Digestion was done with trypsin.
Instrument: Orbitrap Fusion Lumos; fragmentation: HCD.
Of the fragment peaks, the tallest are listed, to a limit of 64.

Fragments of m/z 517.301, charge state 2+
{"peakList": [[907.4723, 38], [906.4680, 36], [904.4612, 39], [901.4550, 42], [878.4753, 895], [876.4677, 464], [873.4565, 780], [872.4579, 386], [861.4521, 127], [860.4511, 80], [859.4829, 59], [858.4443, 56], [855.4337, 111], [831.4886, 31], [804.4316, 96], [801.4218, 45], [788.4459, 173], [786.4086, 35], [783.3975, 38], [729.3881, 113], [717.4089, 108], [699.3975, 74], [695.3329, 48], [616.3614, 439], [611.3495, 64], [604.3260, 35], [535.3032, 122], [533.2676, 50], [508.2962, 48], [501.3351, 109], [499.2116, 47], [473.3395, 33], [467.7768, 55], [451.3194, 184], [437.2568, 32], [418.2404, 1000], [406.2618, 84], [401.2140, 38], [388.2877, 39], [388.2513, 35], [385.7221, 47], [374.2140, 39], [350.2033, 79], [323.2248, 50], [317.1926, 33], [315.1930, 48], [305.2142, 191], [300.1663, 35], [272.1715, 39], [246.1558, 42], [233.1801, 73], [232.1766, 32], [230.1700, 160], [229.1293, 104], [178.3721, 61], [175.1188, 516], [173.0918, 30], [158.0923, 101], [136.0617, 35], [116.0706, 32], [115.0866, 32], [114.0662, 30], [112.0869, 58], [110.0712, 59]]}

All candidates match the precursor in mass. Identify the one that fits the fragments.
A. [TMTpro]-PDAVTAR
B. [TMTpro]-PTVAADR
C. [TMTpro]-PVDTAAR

C, that is, [TMTpro]-PVDTAAR. The b and y ion matches total 4 for A, 2 for B and 10 for C.

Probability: 0.98
Annotated peaks: 112.0869 immonium R-NH3 | 158.0923 y1-NH3 | 175.1188 y1 | 229.1293 y2-NH3 | 246.1558 y2 | 300.1663 y3-NH3 | 305.2142 intact tag | 317.1926 y3 | 401.2140 y4-NH3 | 418.2404 y4 | 473.3395 a2 | 501.3351 b2 | 508.2962 prec-H2O^2 | 533.2676 y5 | 616.3614 b3 | 699.3975 b4-H2O | 717.4089 b4 | 788.4459 b5 | 831.4886 a6 | 859.4829 b6